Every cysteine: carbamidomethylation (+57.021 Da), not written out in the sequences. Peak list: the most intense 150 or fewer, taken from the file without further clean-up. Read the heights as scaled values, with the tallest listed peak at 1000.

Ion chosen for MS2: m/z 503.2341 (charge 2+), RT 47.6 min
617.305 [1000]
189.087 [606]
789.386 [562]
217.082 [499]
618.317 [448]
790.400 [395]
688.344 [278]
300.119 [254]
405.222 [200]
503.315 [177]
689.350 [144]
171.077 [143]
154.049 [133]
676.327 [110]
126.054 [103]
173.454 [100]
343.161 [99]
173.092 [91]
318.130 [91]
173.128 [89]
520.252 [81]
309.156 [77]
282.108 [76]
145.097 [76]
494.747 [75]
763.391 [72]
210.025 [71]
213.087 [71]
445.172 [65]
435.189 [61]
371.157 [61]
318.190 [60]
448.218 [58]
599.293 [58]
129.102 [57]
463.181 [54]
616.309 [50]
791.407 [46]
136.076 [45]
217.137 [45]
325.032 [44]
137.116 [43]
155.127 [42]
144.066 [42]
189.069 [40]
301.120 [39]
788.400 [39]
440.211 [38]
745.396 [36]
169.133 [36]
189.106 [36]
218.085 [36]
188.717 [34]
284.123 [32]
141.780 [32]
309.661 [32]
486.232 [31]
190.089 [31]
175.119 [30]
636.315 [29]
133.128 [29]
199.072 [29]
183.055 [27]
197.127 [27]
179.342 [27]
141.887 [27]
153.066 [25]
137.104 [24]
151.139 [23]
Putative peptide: SETAPDSYK(+8.01)
Confidence: very high, 99%
Other possibilities: none found
Molecular formula: C36[13C]6H64N8[15N]2O18
Calculated mass: 1004.4542 Da
Intensity explained: 59%
Bond coverage: 7 of 8
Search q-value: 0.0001
Precursor neutral mass: 1004.454 Da
Order not fixed by the main ion series: S1-E2
Labelled peaks: 136.076 immonium Y | 137.116 y(1)-H2O | 145.097 internal TA-CO | 155.127 y(1) | 173.092 internal TA | 189.087 a(2) | 190.089 a(2) 13C | 199.072 b(2)-H2O | 213.087 internal PD | 217.082 b(2) | 218.085 b(2) 13C | 284.123 internal APD | 300.119 b(3)-H2O | 301.120 b(3)-H2O 13C | 309.156 y(5) 2+ | 309.661 y(5) 2+ 13C | 318.130 b(3) | 318.190 y(2) | 371.157 b(4)-H2O | 405.222 y(3) | 463.181 internal PDSY | 520.252 y(4) | 599.293 y(5)-H2O | 617.305 y(5) | 688.344 y(6) | 689.350 y(6) 13C | 789.386 y(7)

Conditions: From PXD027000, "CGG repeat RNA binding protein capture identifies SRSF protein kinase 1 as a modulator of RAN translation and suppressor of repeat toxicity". Sample origin: Homo sapiens. Triplex SILAC HEK293T, PP7-tagged RNA baits captured with PCP-3xFLAG on M2 FLAG beads; on-bead DTT reduction and trypsin digestion; 50 cm PepMap C18 nano-LC, 180 min gradient; Orbitrap Fusion. Recorded for this sample: strain: HEK293T; material: cells; extract: FLAG pull-down of PP7-tagged RNA. Protease for the digest: trypsin. The peptide ions were fragmented by HCD; the mass spectrometer was Orbitrap Fusion.